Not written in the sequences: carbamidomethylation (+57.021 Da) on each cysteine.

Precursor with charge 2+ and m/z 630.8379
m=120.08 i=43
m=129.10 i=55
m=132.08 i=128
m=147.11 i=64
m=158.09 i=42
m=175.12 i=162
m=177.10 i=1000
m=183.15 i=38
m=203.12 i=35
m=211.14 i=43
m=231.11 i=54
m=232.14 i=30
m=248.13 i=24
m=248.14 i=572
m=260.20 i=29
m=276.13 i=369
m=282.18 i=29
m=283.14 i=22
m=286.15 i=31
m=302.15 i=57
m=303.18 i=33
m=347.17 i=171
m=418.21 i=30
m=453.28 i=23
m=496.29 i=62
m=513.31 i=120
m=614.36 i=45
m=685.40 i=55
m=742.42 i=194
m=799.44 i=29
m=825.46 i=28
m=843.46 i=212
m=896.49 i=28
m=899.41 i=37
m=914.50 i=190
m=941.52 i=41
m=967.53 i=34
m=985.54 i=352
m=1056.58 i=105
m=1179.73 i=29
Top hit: KQVETRTADGR
Match confidence: 98%
Not ruled out: none close
Mods: none
Theoretical neutral mass: 1259.6582 Da
Intensity explained: 20%
Bond coverage: 5 of 10
Observed mass: 1259.661 Da
Order not shown by the fragments: K1-R6
Matched peaks:
- 843.46: b7
- 742.42: b6
- 914.50: b8
- 175.12: y1
- 158.09: y1-NH3
- 418.21: y4
- 232.14: y2
- 825.46: b7-H2O
- 896.49: b8-H2O

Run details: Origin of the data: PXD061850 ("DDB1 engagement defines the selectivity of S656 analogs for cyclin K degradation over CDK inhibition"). The specimen is from Homo sapiens. Sample conditions: strain: OCI-AML5; material: cells. Enzyme: trypsin. Acquisition: HCD on Q Exactive HF.